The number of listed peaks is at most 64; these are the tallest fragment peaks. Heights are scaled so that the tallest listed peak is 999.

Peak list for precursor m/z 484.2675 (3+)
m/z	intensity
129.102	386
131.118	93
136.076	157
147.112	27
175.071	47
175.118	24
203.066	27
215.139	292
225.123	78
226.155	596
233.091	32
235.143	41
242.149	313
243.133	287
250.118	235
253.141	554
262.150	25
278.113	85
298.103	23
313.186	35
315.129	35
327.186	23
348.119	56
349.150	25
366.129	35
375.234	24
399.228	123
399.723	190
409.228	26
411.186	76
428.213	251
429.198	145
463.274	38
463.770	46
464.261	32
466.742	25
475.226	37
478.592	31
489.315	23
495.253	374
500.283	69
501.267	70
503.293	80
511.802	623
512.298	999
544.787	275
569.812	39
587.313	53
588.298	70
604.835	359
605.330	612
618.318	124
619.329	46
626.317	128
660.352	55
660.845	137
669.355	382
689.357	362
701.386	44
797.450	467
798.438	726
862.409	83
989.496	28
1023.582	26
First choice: LQADPKPISPQQ(+0.98)K (prob. 70%) / LQADPKPISPQ(+0.98)QK (prob. 30%)
Protein: Protein cordon-bleu (COBL, O75128)
Protein's organism: Homo sapiens
What each peak is (first sequence):
129.102	386	y1-H2O
131.118	93	?
136.076	157	?
147.112	27	y1
175.071	47	?
175.118	24	?
203.066	27	?
215.139	292	?
225.123	78	b2-NH3
226.155	596	?
233.091	32	?
235.143	41	?
242.149	313	b2
243.133	287	?
250.118	235	?
253.141	554	?
262.150	25	?
278.113	85	?
298.103	23	?
313.186	35	b3
315.129	35	internal-QAD
327.186	23	b6++
348.119	56	?
349.150	25	?
366.129	35	?
375.234	24	?
399.228	123	?
399.723	190	y7++
409.228	26	?
411.186	76	b4-NH3
428.213	251	b4
429.198	145	?
463.274	38	?
463.770	46	y8++
464.261	32	?
466.742	25	?
475.226	37	?
478.592	31	parent-NH3+++
489.315	23	?
495.253	374	?
500.283	69	?
501.267	70	y4
503.293	80	y9-H2O++
511.802	623	?
512.298	999	y9++
544.787	275	?
569.812	39	y10++
587.313	53	?
588.298	70	y5
604.835	359	?
605.330	612	y11++
618.318	124	?
619.329	46	?
626.317	128	?
660.352	55	y12-H2O++
660.845	137	y12-NH3++
669.355	382	y12++
689.357	362	?
701.386	44	y6
797.450	467	?
798.438	726	y7
862.409	83	?
989.496	28	?
1023.582	26	y9

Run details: The sample comes from Homo sapiens. The digesting enzyme was trypsin. Fragmentation was carried out by HCD.